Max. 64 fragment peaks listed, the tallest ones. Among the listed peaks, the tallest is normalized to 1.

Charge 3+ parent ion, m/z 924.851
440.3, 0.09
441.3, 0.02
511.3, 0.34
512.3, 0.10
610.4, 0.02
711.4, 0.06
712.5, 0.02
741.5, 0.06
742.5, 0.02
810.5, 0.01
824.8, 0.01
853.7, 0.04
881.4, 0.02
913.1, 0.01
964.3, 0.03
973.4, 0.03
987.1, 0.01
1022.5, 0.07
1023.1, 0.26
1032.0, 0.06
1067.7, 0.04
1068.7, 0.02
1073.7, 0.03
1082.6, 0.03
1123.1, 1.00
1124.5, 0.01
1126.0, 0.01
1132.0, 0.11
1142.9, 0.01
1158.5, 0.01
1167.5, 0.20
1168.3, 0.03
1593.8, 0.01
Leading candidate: [+229.1629]-PSLTLPASAPGPEEALTTVTVAPAPR (prob. 90%)
Modified residues: a TMT 6/10/11-plex tag on the N-terminus
Formula: C121[13C]4H207N30[15N]O39
Monoisotopic mass: 2771.5272 Da
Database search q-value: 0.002
Source protein: Protein PRRC2A (PRRC2A, P48634)
Residues whose order the peaks leave open: P1-L5, P6-A9, P10-T18, P23-R26
Fragment annotation:
440.3, 0.09 [y4]
441.3, 0.02 [y4 iso1]
511.3, 0.34 [y5]
512.3, 0.10 [y5 iso1]
610.4, 0.02 [?]
711.4, 0.06 [y7]
712.5, 0.02 [y7 iso1]
741.5, 0.06 [b5]
742.5, 0.02 [b5 iso1]
810.5, 0.01 [y8]
824.8, 0.01 [?]
853.7, 0.04 [y17^2]
881.4, 0.02 [?]
913.1, 0.01 [?]
964.3, 0.03 [?]
973.4, 0.03 [?]
987.1, 0.01 [?]
1022.5, 0.07 [b19-18^2]
1023.1, 0.26 [?]
1032.0, 0.06 [?]
1067.7, 0.04 [b9]
1068.7, 0.02 [b9 iso1]
1073.7, 0.03 [?]
1082.6, 0.03 [b20^2]
1123.1, 1.00 [b21-18^2 or y23^2]
1124.5, 0.01 [?]
1126.0, 0.01 [?]
1132.0, 0.11 [b21^2]
1142.9, 0.01 [?]
1158.5, 0.01 [?]
1167.5, 0.20 [b22^2]
1168.3, 0.03 [?]
1593.8, 0.01 [?]

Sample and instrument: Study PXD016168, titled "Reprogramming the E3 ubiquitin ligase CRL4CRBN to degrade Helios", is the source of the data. organism=Homo sapiens. Recorded for this sample: run type: fraction series; strain: Jurkat; material: cells; health: T-cell acute lymphoblastic leukemia cell line; time: 4 hours; tmt channels: vehicle (DMSO) x3, ALV1 1 µM, ALV2 1 µM; fraction: 9. Proteins were subjected to digestion with trypsin. Spectra from Orbitrap Fusion Lumos, fragmentation method CID. Fragment masses are of low resolution, good to about 0.5 m/z.